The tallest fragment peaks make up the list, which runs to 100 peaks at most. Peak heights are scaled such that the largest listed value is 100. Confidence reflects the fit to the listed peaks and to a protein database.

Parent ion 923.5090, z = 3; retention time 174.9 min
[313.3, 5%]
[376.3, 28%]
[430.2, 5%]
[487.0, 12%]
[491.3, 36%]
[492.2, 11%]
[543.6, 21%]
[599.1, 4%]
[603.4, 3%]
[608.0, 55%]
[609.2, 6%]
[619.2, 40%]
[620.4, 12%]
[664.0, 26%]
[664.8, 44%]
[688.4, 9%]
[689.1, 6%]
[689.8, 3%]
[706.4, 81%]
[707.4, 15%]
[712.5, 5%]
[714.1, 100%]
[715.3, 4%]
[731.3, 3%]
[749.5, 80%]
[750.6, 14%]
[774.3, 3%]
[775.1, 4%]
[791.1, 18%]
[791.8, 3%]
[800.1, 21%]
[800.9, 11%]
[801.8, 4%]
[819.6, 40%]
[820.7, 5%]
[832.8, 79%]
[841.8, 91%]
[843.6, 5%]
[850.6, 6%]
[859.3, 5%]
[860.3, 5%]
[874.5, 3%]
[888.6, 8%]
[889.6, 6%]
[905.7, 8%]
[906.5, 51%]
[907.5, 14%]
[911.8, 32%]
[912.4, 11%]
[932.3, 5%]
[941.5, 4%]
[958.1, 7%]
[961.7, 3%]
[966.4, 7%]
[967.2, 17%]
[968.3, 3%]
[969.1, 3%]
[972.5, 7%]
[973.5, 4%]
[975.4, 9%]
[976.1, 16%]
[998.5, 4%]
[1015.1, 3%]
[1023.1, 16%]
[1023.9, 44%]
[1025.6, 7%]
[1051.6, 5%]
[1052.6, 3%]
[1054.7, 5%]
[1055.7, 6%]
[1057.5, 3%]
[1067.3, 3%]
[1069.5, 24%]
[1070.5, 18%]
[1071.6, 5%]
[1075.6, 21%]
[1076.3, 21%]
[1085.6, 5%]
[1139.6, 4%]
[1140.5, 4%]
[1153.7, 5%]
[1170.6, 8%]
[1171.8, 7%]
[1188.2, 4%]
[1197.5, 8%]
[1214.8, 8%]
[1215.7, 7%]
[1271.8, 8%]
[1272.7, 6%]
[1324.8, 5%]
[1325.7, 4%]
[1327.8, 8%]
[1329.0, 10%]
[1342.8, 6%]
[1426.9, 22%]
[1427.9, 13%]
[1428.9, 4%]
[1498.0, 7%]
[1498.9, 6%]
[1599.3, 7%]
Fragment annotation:
b11++: 714.1
y4: 706.4
b12++: 749.5
b9++: 608.0
y6: 906.5
b10++: 664.8
y5: 819.6
y3: 619.2
y2: 491.3
y1: 376.3
y7: 1069.5
b11: 1426.9
b8++: 543.6
b18++: 1075.6
b13++: 800.1
b13-H2O++: 791.1
y7 13C: 1070.5
b17-H2O++: 1023.1
y4 13C: 707.4
y6 13C: 907.5
b11 13C: 1427.9
b7++: 487.0
y3 13C: 620.4
y2 13C: 492.2
y4-H2O: 688.4
b16++: 975.4
y9: 1271.8
b10: 1327.8
y6-H2O: 888.6
b9: 1214.8
y8: 1170.6
b9 13C: 1215.7
b7: 972.5
b12: 1498.0
b12 13C: 1498.9
b14++: 850.6
y10: 1342.8
y9 13C: 1272.7
y7-H2O: 1051.6
y5 13C: 820.7
b8: 1085.6
b7 13C: 973.5
b19++: 1139.6
b4: 603.4
Peptide: [TMT6plex]-NSTAQQLLELVATTYSLSQDK[TMT6plex], probability 0.99
PTMs: a TMT 6/10/11-plex tag on the N-terminus and a TMT 6/10/11-plex tag on K21; Calculated monoisotopic mass: 2767.5009 Da; Matched intensity: 61%; Bonds covered: 15 of 20; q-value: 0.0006; Measured neutral mass: 2767.505 Da

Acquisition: The sample was sourced from Paratrimastix pyriformis. Sample conditions: material: cells; tmt channels: differential centrifugation subcellular fractions (LOPIT). The protease here was trypsin. The instrument in this experiment was Orbitrap Fusion; ions were fragmented by CID. Fragment m/z values are accurate only to about 0.5.